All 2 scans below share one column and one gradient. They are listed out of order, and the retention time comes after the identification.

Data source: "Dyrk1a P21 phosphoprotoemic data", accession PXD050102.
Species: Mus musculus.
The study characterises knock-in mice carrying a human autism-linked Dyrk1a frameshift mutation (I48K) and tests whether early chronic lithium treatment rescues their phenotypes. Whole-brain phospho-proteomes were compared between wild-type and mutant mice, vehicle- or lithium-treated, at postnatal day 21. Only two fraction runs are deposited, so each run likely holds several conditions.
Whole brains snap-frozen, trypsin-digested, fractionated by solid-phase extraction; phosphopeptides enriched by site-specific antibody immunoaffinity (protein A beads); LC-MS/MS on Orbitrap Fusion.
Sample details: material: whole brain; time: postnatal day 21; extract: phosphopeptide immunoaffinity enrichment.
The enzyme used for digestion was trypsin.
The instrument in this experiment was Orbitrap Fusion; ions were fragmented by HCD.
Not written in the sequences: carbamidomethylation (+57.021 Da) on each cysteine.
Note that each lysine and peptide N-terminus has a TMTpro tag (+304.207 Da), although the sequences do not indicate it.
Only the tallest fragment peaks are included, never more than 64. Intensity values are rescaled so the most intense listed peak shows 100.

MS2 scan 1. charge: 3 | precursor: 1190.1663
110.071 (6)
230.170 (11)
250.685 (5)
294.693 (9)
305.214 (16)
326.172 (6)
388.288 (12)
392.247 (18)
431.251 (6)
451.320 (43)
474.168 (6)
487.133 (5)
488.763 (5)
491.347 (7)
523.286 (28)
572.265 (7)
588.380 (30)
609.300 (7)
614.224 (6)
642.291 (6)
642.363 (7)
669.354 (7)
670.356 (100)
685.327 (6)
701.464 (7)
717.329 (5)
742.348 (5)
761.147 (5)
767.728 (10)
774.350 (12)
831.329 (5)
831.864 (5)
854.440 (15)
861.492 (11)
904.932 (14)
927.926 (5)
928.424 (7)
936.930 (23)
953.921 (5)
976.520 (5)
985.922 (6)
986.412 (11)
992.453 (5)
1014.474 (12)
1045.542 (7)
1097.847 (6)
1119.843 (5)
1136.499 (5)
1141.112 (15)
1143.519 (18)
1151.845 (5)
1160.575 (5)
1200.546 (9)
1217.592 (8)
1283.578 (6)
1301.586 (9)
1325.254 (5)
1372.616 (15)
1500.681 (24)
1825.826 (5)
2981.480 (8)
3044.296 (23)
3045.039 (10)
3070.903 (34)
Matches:
- SMFPSCEGTAQPLDNS(ph)M(ox)GDS(ph)DCLHK | almost certain, 99%
Marked peaks:
mz,ion
110.071,imm. H
294.693,y2 2+
305.214,intact tag
326.172,internal PLD
392.247,b1
431.251,y4 2+
451.320,y1
474.168,internal PSCE
488.763,y5 2+
523.286,b2
572.265,y6 2+
588.380,y2
609.300,y8-H3PO4 2+
642.363,a3
670.356,b3
701.464,y3
854.440,b5
861.492,y4
976.520,y5
985.922,y14-H3PO4 2+
1014.474,b6
1045.542,y6-H3PO4
1143.519,b7
1160.575,y7-H3PO4
1200.546,b8
1217.592,y8-H3PO4
1283.578,b9-H2O
1301.586,b9
1372.616,b10
1500.681,b11
1825.826,b14
RT: 106.4 min

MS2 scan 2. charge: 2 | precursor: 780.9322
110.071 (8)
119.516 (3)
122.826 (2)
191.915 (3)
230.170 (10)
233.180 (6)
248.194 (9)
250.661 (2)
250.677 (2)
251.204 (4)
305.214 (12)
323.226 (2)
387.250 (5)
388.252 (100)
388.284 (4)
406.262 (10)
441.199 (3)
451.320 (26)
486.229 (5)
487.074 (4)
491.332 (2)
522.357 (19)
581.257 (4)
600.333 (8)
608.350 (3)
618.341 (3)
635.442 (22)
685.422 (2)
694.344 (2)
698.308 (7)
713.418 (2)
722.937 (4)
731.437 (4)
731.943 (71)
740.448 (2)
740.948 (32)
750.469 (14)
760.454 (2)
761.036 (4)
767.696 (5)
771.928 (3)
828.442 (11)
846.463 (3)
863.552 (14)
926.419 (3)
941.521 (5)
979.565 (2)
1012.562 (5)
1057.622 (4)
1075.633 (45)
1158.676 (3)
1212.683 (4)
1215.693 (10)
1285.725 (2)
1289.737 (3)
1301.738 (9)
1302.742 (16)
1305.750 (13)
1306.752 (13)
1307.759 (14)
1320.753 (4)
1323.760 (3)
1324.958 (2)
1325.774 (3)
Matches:
- T(ph)PDIDLAK | almost certain, 99%
Marked peaks:
mz,ion
305.214,intact tag
441.199,internal PDID
451.320,y1
486.229,b1
522.357,y2
600.333,b3-H3PO4
635.442,y3
698.308,b3
713.418,b4-H3PO4
731.943,prec-H3PO4 2+
750.469,y4
771.928,prec-H2O 2+
828.442,b5-H3PO4
863.552,y5
926.419,b5
941.521,b6-H3PO4
1012.562,b7-H3PO4
1057.622,y7-H2O
1075.633,y7
RT: 89.7 min